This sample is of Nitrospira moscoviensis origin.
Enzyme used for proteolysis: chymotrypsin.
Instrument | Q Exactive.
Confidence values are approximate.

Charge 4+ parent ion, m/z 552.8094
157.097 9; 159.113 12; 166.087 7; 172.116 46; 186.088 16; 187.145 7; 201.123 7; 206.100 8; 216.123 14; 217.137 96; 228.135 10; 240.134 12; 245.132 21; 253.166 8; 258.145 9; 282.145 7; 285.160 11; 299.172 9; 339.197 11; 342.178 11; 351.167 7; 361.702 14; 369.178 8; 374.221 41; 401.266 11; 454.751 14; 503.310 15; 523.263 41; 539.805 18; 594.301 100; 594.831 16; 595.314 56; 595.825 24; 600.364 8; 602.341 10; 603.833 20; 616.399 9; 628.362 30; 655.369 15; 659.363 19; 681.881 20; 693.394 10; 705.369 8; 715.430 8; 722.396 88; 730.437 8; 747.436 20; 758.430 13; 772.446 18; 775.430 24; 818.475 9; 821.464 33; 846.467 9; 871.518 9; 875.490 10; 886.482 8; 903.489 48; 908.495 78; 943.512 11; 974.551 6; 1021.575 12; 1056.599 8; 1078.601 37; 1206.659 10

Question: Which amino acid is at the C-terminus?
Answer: Tyrosine, written Y.

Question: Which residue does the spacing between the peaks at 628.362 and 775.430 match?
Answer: It works out to 147.068, which fits phenylalanine (F) (residue mass 147.068).

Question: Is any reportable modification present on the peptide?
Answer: The answer is no.

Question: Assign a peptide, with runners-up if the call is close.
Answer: MLIRNFAGVQGLSVKAGRQY
Conf.: near certain
Alternatives: none

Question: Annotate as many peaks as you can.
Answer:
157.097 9 internal GV; 159.113 12 ?; 166.087 7 ?; 172.116 46 ?; 186.088 16 internal QG; 187.145 7 ?; 201.123 7 internal LS; 206.100 8 ?; 216.123 14 ?; 217.137 96 a2; 228.135 10 internal VQ; 240.134 12 internal GLS-H2O; 245.132 21 b2; 253.166 8 ?; 258.145 9 internal GLS; 282.145 7 ?; 285.160 11 ?; 299.172 9 internal QGL; 339.197 11 ?; 342.178 11 internal GVQG; 351.167 7 ?; 361.702 14 y6++; 369.178 8 ?; 374.221 41 ?; 401.266 11 ?; 454.751 14 y8++; 503.310 15 ?; 523.263 41 y4; 539.805 18 y10++; 594.301 100 y5; 594.831 16 y11-H2O++; 595.314 56 ?; 595.825 24 ?; 600.364 8 a5; 602.341 10 ?; 603.833 20 y11++; 616.399 9 ?; 628.362 30 b5; 655.369 15 y18+++; 659.363 19 ?; 681.881 20 y13++; 693.394 10 ?; 705.369 8 y6-NH3; 715.430 8 ?; 722.396 88 y6; 730.437 8 ?; 747.436 20 a6; 758.430 13 ?; 772.446 18 ?; 775.430 24 b6; 818.475 9 a7; 821.464 33 y7; 846.467 9 b7; 871.518 9 ?; 875.490 10 a8; 886.482 8 ?; 903.489 48 b8; 908.495 78 y8; 943.512 11 ?; 974.551 6 ?; 1021.575 12 y9; 1056.599 8 ?; 1078.601 37 y10; 1206.659 10 y11

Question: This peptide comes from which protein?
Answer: Alginate export domain-containing protein (NITMOv2_4425, A0A0K2GIM6), residues 202 to 221.

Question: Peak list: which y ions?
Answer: y4, y5, y6, y7, y8, y9, y10, y11, y13 and y18.